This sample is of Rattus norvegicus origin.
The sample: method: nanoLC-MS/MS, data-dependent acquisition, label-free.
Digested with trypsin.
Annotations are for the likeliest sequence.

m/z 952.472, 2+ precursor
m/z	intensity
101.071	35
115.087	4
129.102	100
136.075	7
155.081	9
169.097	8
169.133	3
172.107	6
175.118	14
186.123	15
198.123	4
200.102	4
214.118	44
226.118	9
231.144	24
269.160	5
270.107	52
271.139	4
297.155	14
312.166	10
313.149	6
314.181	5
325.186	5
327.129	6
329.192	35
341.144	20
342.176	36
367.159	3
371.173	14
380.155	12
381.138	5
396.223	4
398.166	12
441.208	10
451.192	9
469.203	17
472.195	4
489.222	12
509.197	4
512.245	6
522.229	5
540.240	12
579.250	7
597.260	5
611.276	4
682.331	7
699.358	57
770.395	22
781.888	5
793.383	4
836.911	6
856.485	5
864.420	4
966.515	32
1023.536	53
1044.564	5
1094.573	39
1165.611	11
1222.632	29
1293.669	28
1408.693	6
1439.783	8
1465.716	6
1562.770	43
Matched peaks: 129.102 (a1), 699.358 (y6), 1023.536 (y10), 270.107 (int(PGD)), 214.118 (b2), 1562.770 (y17), 1094.573 (y11), 342.176 (b3), 101.071 (imm Q), 329.192 (y3), 966.515 (y9), 1222.632 (y13), 1293.669 (y14), 770.395 (y7), 341.144 (int(PGDA)), 469.203 (int(PGDAGA)), 186.123 (a2), 175.118 (y1), 297.155 (int(AAGP)), 371.173 (int(PLC[+57.0215])), 489.222 (y4), 398.166 (int(QPGD)), 1165.611 (y12), 312.166 (y3-17), 226.118 (int(QP)), 155.081 (int(PG)), 169.097 (int(AP)), 682.331 (y6-17), 836.911 (y18-18^2), 1465.716 (y16), 1408.693 (y15), 781.888 (y17^2), 314.181 (a3), 325.186 (int(AGPV)), 198.123 (int(QP-28)), 472.195 (y4-17), 200.102 (int(AGA)), 271.139 (int(AGAA)), 611.276 (b6)
Interpretation: [+57.0215]-VGQPGDAGAAGPVAPLC[+57.0215]PGR, 75%
Measured neutral mass: 1902.929 Da